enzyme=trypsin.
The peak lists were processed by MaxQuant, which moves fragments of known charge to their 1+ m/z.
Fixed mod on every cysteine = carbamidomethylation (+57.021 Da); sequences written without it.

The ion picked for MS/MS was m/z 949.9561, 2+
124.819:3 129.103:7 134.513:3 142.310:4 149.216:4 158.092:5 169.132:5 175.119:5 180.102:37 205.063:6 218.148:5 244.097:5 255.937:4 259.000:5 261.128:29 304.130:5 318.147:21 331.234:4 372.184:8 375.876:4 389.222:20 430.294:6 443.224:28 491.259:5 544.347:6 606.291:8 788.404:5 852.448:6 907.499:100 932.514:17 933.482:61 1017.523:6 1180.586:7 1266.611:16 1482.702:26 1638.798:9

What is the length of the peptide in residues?
17 residues long.

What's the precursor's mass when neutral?
1897.898 Da, which is the difference m/z − 1.00728 multiplied by 2.

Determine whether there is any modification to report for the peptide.
Modified: yes (oxidation on M2).

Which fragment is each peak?
| m/z | ion |
|---|---|
| 218.148 | y2 +AK |
| 331.234 | y3 +L |
| 430.294 | y4 +V |
| 544.347 | y5 +N |
| 788.404 | y7 +DE |
| 1266.611 | y11 |
| 1482.702 | y13 +SE |
| 1638.798 | y15 +GV |
| 261.128 | b2 +LM(+15.99) |
| 318.147 | b3 +G |
| 129.103 | y1-H2O |
| 304.130 | int M(+15.99)GV |

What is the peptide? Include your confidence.
LM(+15.99)GVSESYDLDENVLAK (99%)

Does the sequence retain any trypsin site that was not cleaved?
No, none.

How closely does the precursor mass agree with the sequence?
The error is -0.1 ppm relative to the theoretical m/z of 949.9562.

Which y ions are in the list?
y2, y3, y4, y5, y7, y11, y13 and y15.